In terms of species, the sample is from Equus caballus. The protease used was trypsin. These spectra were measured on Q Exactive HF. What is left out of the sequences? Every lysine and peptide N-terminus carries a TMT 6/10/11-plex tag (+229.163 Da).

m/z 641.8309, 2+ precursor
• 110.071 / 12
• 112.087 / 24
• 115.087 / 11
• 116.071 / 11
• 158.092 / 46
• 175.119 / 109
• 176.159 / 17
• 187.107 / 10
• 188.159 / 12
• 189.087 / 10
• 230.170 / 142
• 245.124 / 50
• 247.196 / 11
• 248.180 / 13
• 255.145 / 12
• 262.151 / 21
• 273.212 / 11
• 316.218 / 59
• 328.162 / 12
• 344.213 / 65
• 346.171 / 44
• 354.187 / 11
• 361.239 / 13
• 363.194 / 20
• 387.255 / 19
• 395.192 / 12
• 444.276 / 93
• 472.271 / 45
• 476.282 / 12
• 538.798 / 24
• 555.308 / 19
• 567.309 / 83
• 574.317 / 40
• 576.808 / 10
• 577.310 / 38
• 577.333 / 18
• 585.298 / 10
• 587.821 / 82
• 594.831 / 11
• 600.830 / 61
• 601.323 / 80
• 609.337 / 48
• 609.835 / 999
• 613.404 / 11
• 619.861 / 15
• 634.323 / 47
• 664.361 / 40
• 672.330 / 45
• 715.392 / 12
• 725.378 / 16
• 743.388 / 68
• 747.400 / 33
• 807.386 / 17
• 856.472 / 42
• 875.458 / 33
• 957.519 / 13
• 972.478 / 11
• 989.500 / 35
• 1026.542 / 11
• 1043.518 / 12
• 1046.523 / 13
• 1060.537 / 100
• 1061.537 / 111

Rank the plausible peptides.
NQM(ox)STITSR
Match probability: 99%

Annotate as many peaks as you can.
y1+ 175.119 | y2+ 262.151 | y3+ 363.194 | y4+ 476.282 | y5+ 577.333 | y6+ 664.361 | b1+ 344.213 | b2+ 472.271 | b5+ 807.386 | y1-NH3+ 158.092 | y2-NH3+ 245.124 | y3-NH3+ 346.171 | y7-CH4SO+ 747.400 | y8-CH4SO+ 875.458 | b3-CH4SO+ 555.308 | b5-CH4SO+ 743.388 | b6-CH4SO+ 856.472 | b7-CH4SO+ 957.519 | a1+ 316.218 | a2+ 444.276 | p-CH4SO++ 609.835 | imm. R-NH3 112.087 | tag ion 230.170

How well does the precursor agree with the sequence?
With a calculated m/z of 641.8348, the error comes to -6.0 ppm.

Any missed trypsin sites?
Zero.

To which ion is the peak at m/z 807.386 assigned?
The ion b5+ accounts for m/z 807.386: the first 5 residues (NQMST), charge 1+.